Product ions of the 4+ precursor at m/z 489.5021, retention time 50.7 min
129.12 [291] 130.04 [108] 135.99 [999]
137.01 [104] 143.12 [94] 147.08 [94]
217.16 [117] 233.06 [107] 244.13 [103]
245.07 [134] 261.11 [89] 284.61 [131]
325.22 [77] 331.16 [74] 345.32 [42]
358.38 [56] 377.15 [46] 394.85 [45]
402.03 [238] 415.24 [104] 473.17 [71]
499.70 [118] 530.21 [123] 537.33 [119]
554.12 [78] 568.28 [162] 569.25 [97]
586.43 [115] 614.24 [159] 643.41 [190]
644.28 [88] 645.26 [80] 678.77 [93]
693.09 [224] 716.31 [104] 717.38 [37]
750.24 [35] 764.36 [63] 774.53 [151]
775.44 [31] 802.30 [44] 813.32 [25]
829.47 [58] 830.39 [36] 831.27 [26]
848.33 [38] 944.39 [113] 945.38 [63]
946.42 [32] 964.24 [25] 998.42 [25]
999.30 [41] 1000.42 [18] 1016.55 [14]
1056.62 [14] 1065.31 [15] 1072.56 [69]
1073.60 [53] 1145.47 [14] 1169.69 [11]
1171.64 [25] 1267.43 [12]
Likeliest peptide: YDEYVNVKDLADKINR
How sure: 99%
Modifications: none
Theoretical neutral mass: 1953.9796 Da
Mass error: -0.2 ppm
Precursor neutral mass: 1953.979 Da
Order not shown by the fragments: Y1-E3, A11-D12, I14-R16
What each peak is:
mz,ion
135.99,Y immonium
261.11,b_2-H2O
402.03,y_3
415.24,y_7^2
530.21,y_4
586.43,y_10^2
643.41,y_11^2
693.09,y_12^2
716.31,y_6
717.38,y_6 M+1
774.53,y_13^2
829.47,y_7
830.39,y_7 M+1
944.39,y_8
945.38,y_8 M+1
1072.56,y_9
1073.60,y_9 M+1
1171.64,y_10

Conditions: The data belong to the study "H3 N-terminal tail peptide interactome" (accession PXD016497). Sample: Xenopus laevis. Sample details: material: egg extract; extract: biotinylated H3.3 N-terminal tail peptide pull-down, streptavidin beads. The protease used was trypsin. Peptides were fragmented with HCD and the spectra were recorded on Orbitrap Fusion. Expect fragment mass errors of up to 0.5 m/z.